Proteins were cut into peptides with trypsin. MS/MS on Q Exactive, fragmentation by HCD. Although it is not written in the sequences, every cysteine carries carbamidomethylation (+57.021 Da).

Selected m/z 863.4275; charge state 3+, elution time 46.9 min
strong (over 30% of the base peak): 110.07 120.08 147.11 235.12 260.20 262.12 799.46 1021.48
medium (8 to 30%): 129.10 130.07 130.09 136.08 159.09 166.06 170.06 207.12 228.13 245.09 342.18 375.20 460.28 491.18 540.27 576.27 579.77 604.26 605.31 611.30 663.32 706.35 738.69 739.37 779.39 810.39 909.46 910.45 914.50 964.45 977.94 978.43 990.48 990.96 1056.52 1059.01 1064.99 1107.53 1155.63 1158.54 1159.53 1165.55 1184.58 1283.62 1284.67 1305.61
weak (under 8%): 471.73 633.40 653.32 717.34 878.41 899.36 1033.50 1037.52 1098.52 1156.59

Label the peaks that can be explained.
  147.11 y1
  260.20 y2
  460.28 y4
  964.45 y10
  1021.48 y11
  1158.54 y12
  579.77 y12(2+)
  1305.61 y13
  990.48 y19(2+)
  1059.01 y20(2+)
  1107.53 y21(2+)
  738.69 y21(3+)
  262.12 b2
  375.20 b3
  810.39 b7
  1037.52 b9
  1184.58 b10
  1064.99 b20(2+)
  129.10 y1-H2O
  130.09 y1-NH3
  1098.52 y21-H2O(2+)
  245.09 b2-NH3
  1156.59 a10
  207.12 PH-CO internal
  228.13 NL internal
  235.12 PH internal
  663.32 PHNSLN internal
  110.07 immonium H
  120.08 immonium F

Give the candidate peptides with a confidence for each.
1. FNLPHNSLNFVFHGGSGSTDAEIK	0.99